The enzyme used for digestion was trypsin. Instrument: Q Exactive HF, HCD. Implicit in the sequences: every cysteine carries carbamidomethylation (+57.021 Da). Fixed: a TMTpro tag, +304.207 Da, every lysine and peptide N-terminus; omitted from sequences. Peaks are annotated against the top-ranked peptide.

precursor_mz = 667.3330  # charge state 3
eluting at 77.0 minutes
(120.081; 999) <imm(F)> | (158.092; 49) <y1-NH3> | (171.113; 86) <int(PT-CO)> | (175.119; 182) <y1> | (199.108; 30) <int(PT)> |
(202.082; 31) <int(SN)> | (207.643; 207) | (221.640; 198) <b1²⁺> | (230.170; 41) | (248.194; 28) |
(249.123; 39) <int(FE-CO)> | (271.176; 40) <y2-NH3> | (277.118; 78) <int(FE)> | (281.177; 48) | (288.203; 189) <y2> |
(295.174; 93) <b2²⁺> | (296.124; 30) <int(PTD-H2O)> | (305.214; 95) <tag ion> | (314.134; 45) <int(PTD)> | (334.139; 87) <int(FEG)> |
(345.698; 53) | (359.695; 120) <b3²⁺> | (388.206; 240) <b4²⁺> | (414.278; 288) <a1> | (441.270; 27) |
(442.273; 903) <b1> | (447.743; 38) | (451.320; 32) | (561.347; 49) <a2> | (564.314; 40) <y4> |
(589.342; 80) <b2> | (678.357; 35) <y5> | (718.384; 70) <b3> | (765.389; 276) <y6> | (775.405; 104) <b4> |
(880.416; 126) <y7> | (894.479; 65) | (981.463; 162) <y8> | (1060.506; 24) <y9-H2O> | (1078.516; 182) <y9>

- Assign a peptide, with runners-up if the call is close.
  HFEGFPTDSNFELR (prob. 99%)